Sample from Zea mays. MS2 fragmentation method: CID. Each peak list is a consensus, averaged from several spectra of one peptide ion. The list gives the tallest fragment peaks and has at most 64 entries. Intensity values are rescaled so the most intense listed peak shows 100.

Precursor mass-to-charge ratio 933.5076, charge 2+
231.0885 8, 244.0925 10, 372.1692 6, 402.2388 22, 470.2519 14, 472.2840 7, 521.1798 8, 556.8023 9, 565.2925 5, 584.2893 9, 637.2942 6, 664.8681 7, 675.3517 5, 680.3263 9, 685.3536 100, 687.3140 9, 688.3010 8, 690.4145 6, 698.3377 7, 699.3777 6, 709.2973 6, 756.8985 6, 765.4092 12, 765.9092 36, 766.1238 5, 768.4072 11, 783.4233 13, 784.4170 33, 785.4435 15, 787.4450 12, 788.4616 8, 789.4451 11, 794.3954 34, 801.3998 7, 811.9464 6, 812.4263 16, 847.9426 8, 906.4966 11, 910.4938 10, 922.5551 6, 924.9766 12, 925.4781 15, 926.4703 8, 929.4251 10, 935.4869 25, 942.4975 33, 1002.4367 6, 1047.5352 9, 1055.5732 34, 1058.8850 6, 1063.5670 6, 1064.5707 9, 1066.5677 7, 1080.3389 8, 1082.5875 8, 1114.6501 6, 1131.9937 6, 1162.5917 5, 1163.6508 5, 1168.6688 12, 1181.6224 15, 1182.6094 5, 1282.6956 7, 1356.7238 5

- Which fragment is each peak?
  {"402.2388": "y3 +LNR", "685.3536": "y6 +PAD", "784.4170": "y7 +V", "942.4975": "y9 +SA", "1055.5732": "y10 +L", "1168.6688": "y11 +I", "1282.6956": "y12 +N", "811.9464": "y15 2+ +LLN", "244.0925": "b2 +EN", "470.2519": "b4 +LL", "584.2893": "b5 +N", "698.3377": "b6 +N", "1082.5875": "b10", "1181.6224": "b11 +V", "925.4781": "y9-NH3", "680.3263": "b6-H2O", "794.3954": "b7-NH3", "906.4966": "b8-H2O", "1064.5707": "b10-H2O", "1163.6508": "b11-H2O", "924.9766": "precursor-NH3 2+", "926.4703": "y9-NH3 13C", "1182.6094": "b11 13C"}

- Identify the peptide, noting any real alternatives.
    ENLLNNILSAVPADLNR 0.99